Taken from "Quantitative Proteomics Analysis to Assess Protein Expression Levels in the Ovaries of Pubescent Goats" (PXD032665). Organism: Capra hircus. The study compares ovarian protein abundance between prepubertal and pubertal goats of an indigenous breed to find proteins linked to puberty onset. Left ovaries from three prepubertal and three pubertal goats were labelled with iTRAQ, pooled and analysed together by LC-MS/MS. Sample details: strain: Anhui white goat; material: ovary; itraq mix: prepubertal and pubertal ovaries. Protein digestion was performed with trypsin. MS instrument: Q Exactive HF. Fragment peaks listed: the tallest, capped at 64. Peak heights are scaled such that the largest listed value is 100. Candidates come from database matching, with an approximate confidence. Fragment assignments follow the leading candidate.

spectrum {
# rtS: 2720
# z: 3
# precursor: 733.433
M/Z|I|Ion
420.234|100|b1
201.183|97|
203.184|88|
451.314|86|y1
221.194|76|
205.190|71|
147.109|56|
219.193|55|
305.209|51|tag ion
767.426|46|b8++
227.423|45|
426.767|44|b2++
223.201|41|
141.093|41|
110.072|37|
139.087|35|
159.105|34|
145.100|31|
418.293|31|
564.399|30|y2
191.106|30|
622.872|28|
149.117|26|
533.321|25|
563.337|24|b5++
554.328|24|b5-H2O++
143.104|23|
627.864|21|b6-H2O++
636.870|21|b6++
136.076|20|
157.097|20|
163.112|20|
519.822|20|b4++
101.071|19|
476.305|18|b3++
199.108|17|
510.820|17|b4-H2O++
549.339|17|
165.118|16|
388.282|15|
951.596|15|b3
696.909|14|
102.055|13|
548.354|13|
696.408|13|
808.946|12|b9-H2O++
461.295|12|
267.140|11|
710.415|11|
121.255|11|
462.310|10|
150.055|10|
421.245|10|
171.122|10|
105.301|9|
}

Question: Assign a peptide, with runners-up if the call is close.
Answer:
1. [iTRAQ8plex]-DK[iTRAQ8plex]VSSFFNTLK[iTRAQ8plex] [0.99]

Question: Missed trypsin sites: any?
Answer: The count is 1, after K2.

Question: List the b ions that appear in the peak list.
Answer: b1, b2, b3, b4, b5, b6 and b8.

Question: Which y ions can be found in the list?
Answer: y1 and y2.